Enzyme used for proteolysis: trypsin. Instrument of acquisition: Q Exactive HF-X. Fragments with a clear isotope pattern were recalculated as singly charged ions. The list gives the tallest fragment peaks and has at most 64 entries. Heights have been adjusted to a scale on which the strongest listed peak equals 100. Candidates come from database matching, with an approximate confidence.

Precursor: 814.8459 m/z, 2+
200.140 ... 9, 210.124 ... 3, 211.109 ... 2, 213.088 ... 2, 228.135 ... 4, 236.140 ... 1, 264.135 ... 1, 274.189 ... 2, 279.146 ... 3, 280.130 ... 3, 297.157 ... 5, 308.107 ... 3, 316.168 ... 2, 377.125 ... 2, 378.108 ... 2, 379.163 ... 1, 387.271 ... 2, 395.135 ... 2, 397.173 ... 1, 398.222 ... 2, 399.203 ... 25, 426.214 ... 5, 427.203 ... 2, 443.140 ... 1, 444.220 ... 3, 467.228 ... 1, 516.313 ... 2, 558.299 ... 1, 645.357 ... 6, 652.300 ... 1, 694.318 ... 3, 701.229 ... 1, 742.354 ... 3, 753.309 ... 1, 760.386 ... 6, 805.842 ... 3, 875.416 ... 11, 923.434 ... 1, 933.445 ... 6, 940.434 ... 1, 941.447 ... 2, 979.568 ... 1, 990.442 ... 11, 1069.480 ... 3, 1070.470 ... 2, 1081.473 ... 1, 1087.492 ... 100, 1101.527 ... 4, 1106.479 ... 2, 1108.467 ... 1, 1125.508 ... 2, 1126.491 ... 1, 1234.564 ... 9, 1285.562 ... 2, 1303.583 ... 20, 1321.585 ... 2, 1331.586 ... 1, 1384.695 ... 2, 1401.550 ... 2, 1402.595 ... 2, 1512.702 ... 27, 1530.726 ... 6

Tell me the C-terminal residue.
Arginine, i.e. R.

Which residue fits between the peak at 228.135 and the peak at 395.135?
The difference is 167.000, which corresponds to serine (S) with phosphorylation, residue mass 166.998.

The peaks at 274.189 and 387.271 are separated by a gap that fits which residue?
gap=113.082; residue=leucine or isoleucine (L/I); residue mass=113.084

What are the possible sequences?
QVS[Phospho]FPDDDEEIVR - 0.99

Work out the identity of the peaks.
200.140	a2+
210.124	b2-H2O+
211.109	b2-NH3+
213.088	internal PD
228.135	b2+
274.189	y2+
297.157	b3-H3PO4+
377.125	b3-H2O+
378.108	b3-NH3+
387.271	y3+
395.135	b3+
443.140	internal PDDD
444.220	b4-H3PO4+
516.313	y4+
645.357	y5+
652.300	y11-H3PO4++
701.229	internal PDDDEE
760.386	y6+
805.842	p-H2O++
875.416	y7+
990.442	y8+
1069.480	y9-H2O+
1070.470	y9-NH3+
1087.492	y9+
1234.564	y10+
1303.583	y11-H3PO4+
1401.550	y11+